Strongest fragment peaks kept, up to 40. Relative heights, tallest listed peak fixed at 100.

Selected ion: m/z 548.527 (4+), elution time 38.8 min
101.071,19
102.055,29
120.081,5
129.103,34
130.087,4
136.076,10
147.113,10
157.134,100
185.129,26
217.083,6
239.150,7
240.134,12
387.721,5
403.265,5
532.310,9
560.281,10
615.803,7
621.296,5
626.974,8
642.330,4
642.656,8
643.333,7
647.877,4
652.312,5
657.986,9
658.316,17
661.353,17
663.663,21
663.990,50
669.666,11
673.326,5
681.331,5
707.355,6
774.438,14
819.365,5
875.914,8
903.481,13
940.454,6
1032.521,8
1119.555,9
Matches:
  ALQKIM(+15.99)ENQSEELEEKQK (prob. 99%)
Modifications: oxidation on M6
Calculated monoisotopic mass: 2190.0838 Da
Matched intensity: 68%
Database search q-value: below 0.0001
Neutral mass: 2190.079 Da
Order not fixed by the main ion series: M6-E7, N8-Q9, K16-Q17
Marked peaks: [(157.134, "a2"), (129.103, "y1-H2O"), (102.055, "immonium E"), (185.129, "b2"), (101.071, "immonium Q"), (661.353, "y5"), (774.438, "y6"), (903.481, "y7"), (669.666, "y16+++"), (560.281, "y9++"), (147.113, "y1"), (1119.555, "y9"), (532.310, "y4"), (1032.521, "y8"), (626.974, "y15+++"), (875.914, "y14++"), (615.803, "y10-NH3++"), (217.083, "internal SE"), (707.355, "y17+++"), (681.331, "y11++"), (403.265, "y3"), (387.721, "y6++"), (819.365, "y13++"), (130.087, "y1-NH3")]

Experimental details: Conditions of this sample: material: tempeh; extract: SDS lysate, S-Trap tryptic peptides. The protein sample was treated with trypsin for digestion. Tandem mass spectra were obtained on Orbitrap Exploris 480 by means of HCD fragmentation.